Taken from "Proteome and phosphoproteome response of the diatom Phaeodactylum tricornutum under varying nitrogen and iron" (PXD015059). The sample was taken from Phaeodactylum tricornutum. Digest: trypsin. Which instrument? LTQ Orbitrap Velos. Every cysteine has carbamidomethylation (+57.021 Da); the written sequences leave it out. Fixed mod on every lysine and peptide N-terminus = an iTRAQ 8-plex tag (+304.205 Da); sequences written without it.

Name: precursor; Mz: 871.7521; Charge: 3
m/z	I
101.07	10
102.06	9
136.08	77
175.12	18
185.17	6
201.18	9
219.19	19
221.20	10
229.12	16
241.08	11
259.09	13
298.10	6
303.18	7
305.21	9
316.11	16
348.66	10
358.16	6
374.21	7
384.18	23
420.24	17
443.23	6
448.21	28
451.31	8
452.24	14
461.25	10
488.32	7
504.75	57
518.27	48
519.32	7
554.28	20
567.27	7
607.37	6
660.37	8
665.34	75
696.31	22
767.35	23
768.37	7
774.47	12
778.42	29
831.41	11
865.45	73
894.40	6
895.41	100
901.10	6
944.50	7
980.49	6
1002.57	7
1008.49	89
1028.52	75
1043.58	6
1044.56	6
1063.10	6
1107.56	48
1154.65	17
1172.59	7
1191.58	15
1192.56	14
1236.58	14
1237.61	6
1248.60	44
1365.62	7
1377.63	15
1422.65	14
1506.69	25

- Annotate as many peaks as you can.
  - y(1) +R, 175.12
- y(3) +GA, 303.18
- y(4) +A, 374.21
- y(5) +S, 461.25
- y(6) +G, 518.27
- y(7) +F, 665.34
- y(8) +I, 778.42
- y(9) +S, 865.45
- y(10) +Y, 1028.52
- y(11) +Y, 1191.58
- y(12) +G, 1248.60
- y(13) +E, 1377.63
- y(14) +E, 1506.69
- b(1) +M[Oxidation], 452.24
- b(2) +D, 567.27
- b(3) +E, 696.31
- b(4) +A, 767.35
- b(5) +Q, 895.41
- b(6) +L, 1008.49
- b(7) +V, 1107.56
- b(8) +E, 1236.58
- b(10) +EG, 1422.65
- y(5)-H2O, 443.23
- b(5)-CH4SO, 831.41
- VE internal, 229.12
- EE-H2O internal, 241.08
- EE internal, 259.09
- DEA-H2O internal, 298.10
- DEA internal, 316.11
- Imm-Q, 101.07
- Imm-E, 102.06
- Imm-Y, 136.08
- cleaved tag, 305.21

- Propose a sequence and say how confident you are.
  * M[Oxidation]DEAQLVEEGYYSIFGSAGAR (99%)